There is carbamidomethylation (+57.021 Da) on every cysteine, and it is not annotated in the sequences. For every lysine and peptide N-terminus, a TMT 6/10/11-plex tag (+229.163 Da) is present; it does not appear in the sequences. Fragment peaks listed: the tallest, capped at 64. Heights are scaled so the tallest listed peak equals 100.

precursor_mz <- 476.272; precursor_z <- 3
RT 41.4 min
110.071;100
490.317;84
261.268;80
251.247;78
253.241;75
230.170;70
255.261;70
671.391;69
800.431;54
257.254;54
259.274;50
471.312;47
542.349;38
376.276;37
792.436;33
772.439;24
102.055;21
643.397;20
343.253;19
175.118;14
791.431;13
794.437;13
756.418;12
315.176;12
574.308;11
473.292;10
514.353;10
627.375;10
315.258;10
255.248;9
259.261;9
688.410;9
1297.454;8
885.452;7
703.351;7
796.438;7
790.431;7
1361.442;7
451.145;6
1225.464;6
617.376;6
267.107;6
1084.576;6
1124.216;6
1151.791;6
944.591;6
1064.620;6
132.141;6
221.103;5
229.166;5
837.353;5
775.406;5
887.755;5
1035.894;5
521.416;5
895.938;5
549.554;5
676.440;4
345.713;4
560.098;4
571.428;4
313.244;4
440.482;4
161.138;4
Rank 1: IQAEEHNK - 99%
Calculated monoisotopic mass: 1425.7982 Da
Matched intensity: 47%
Bond coverage: 7 of 7
Organism: Mytilus galloprovincialis
Fragment ions:
376.276  y_1
490.317  y_2
627.375  y_3
756.418  y_4
343.253  b_1
471.312  b_2
542.349  b_3
671.391  b_4
800.431  b_5
473.292  y_2-NH3
315.258  a_1
514.353  a_3
643.397  a_4
772.439  a_5
102.055  immonium E
110.071  immonium H
230.170  whole tag

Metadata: Sample species: Mytilus galloprovincialis. Sample details: run type: fraction series; material: gills; mixed conditions: control, solvent control (acetone) and TDCPP 10 µg/L at 7 and 28 days; extract: high pH reversed-phase peptide fraction; fraction: fraction 2. Proteins were subjected to digestion with trypsin. The mass spectrometer used for acquisition was LTQ Orbitrap Elite.